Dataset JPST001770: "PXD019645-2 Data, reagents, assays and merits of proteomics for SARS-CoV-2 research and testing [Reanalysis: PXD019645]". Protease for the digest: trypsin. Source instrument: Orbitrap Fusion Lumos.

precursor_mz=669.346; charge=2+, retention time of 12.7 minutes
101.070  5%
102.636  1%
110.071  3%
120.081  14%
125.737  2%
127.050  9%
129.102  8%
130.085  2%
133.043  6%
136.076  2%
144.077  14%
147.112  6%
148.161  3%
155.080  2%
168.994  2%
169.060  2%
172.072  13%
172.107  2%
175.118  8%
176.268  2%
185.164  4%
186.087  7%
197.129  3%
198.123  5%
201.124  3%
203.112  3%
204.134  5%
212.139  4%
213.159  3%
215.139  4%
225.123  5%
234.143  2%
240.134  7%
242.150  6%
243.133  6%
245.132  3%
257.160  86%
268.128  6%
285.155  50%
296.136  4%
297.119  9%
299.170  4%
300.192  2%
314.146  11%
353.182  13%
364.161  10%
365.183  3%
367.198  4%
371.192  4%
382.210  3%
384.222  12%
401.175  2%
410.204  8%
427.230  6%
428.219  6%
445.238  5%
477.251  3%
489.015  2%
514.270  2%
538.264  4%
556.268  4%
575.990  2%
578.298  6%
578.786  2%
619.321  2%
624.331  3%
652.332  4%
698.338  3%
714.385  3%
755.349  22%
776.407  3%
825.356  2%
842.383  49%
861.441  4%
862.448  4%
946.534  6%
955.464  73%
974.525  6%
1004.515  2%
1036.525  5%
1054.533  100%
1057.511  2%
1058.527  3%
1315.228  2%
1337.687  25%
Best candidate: REDLISFLC[Carbamidomethyl]GK (90%)
Modifications: carbamidomethylation on C9
Monoisotopic mass: 1336.6809 Da
Share of listed intensity explained: 14%
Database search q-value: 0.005
Order not shown by the fragments: R1-D3, I5-S6
Ions assigned: 147.112: y1, 204.134: y2, 364.161: y3, 477.251: y4, 401.175: b3, 514.270: b4, 714.385: b6, 861.441: b7, 974.525: b8, 129.102: y1-H2O, 130.085: y1-NH3, 946.534: a8, 1337.687: precursor, 120.081: immonium F, 133.043: immonium C(cam), 862.448: b7 13C